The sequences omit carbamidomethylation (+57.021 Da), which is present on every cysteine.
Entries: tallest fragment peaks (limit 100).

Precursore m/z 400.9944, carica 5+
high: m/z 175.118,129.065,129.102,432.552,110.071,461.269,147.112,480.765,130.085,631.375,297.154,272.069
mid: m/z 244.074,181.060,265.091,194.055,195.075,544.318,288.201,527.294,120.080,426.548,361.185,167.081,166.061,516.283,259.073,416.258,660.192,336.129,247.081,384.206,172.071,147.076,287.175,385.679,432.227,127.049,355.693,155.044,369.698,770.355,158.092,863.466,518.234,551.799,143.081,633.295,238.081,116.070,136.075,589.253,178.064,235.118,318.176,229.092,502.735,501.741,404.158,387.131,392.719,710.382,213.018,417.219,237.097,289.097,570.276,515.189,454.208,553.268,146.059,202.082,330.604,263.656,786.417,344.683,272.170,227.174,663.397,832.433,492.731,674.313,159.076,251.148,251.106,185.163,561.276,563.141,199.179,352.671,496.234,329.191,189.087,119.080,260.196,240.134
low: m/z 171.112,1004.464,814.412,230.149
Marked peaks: y_1 at 175.118, y_3 at 361.185, y_6 at 633.295, y_7 at 770.355, y_7++ at 385.679, y_8++ at 454.208, y_9 at 1004.464, y_9++ at 502.735, y_10++ at 553.268, y_12++ at 674.313, y_1-NH3 at 158.092, a_2 at 147.076, Imm-H at 110.071
Interpretation: SSTQLHELTPHHQSGGER
Certainty: probable, 90%
Elemental formula: C82H129N29O30
Precursor error: -5.2 ppm
Intensity explained: 17%
Bond coverage: 8 of 17
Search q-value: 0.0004
Protein match: Structural maintenance of chromosomes protein 5 (SMC5, Q8IY18)
Residues: 979-996

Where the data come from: The sample under study is from Homo sapiens. Recorded for this sample: strain: A549; material: cell lysate immunoprecipitate; genotype: FGFR3 overexpression; extract: anti-FLAG immunoprecipitation. Cleavage enzyme: trypsin. MS/MS on Orbitrap Exploris 480, fragmentation by HCD.